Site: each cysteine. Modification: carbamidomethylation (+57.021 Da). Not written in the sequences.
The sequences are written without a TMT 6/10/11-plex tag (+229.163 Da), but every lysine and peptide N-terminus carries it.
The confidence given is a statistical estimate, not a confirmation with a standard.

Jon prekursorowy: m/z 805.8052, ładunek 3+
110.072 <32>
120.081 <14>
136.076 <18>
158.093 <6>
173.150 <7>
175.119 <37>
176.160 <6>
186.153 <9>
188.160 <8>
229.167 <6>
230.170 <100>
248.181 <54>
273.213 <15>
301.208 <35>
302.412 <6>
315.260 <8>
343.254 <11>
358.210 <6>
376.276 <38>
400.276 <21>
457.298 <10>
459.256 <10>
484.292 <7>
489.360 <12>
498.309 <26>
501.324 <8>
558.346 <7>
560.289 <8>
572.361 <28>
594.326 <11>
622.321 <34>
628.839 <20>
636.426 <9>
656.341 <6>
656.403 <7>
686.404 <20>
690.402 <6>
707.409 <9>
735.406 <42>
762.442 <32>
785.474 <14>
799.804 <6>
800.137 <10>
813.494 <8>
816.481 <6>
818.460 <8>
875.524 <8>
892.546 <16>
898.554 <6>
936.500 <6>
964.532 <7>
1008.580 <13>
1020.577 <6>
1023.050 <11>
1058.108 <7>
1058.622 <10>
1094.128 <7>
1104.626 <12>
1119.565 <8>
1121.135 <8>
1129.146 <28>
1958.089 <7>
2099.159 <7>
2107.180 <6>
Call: AVGTQVISGIRPDQQFIK
How sure: confident
Other candidates: none
Calculated mass: 2414.4051 Da
Matched intensity: 44%
Bond coverage: 12 of 17
Measured neutral mass: 2414.394 Da
Fragment annotation: 120.081 (imm F); 230.170 (cleaved tag); 273.213 (a1); 301.208 (b1); 376.276 (y1); 400.276 (b2); 457.298 (b3); 489.360 (y2); 558.346 (b4); 636.426 (y3); 656.403 (b11 2+); 686.404 (b5); 707.409 (y10-NH3 2+); 762.442 (b13 2+); 785.474 (b6); 799.804 (precursor-H2O 3+); 800.137 (precursor-NH3 3+); 875.524 (y5-NH3); 892.546 (y5); 898.554 (b7); 1008.580 (y16 2+); 1020.577 (b17 2+); 1058.108 (y17 2+); 1104.626 (y7)

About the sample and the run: The sample was obtained from Synechococcus elongatus PCC 7942 = FACHB-805. The sample: strain: PCC 7942; method: TMT labelling, nanoLC-MS/MS Q Exactive HF-X, HCD DDA; mixed conditions: uninduced, 2 h induced, 4 h induced degron system (3 replicates each). Peptides were produced with trypsin as the protease.